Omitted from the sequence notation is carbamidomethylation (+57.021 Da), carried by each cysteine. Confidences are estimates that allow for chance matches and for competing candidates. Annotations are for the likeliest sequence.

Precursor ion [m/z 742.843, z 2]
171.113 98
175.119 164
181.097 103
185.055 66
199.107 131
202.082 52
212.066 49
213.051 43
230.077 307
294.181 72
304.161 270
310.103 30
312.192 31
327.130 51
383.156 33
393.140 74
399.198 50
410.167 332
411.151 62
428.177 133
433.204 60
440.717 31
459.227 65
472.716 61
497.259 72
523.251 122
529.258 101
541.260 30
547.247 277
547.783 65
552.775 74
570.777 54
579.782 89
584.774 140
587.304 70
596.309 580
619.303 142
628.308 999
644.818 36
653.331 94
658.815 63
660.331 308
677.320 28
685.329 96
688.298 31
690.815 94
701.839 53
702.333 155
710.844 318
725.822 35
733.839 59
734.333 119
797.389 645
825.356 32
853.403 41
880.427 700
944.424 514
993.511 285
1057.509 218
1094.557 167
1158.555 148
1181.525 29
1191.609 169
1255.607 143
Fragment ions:
175.119: y1
304.161: y2
433.204: y3
547.247: y4
660.331: y5
797.389: y6
399.198: y6^2
944.424: y7
472.716: y7^2
1057.509: y8
529.258: y8^2
1158.555: y9
579.782: y9^2
1255.607: y10
628.308: y10^2
685.329: y11^2
230.077: b2
327.130: b3
428.177: b4
541.260: b5
688.298: b6
825.356: b7
1181.525: b10
880.427: y7-CH4SO
440.717: y7-CH4SO^2
993.511: y8-CH4SO
497.259: y8-CH4SO^2
1094.557: y9-CH4SO
547.783: y9-CH4SO^2
570.777: y9-H2O^2
1191.609: y10-CH4SO
596.309: y10-CH4SO^2
619.303: y10-H2O^2
653.331: y11-CH4SO^2
212.066: b2-H2O
213.051: b2-NH3
310.103: b3-NH3
410.167: b4-H2O
411.151: b4-NH3
523.251: b5-H2O
202.082: a2
710.844: precursor-CH4SO^2
733.839: precursor-H2O^2
734.333: precursor-NH3^2
171.113: int(PT-CO)
181.097: int(PT-H2O)
199.107: int(PT)
294.181: int(PTI-H2O)
312.192: int(PTI)
459.227: int(PTIM[Oxidation])
Leading candidate: DNPTIM[Oxidation]HLNEER
Confidence in the match: firm, 99%
Alternatives: none
Molecular formula: C60H97N19O23S
Monoisotopic mass: 1483.6725 Da
Bonds covered: 11 of 11
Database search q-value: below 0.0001
Residues whose order the peaks leave open: none

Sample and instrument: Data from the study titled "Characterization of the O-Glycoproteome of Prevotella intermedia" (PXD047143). Organism of origin: Prevotella intermedia ATCC 25611 = DSM 20706. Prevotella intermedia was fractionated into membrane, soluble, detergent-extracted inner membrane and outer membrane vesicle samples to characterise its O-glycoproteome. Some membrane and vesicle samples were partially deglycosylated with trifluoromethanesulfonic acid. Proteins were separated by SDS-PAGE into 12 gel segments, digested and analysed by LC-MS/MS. Sample conditions: strain: ATCC 25611. The digesting enzyme was trypsin. Acquired on Orbitrap Fusion Lumos.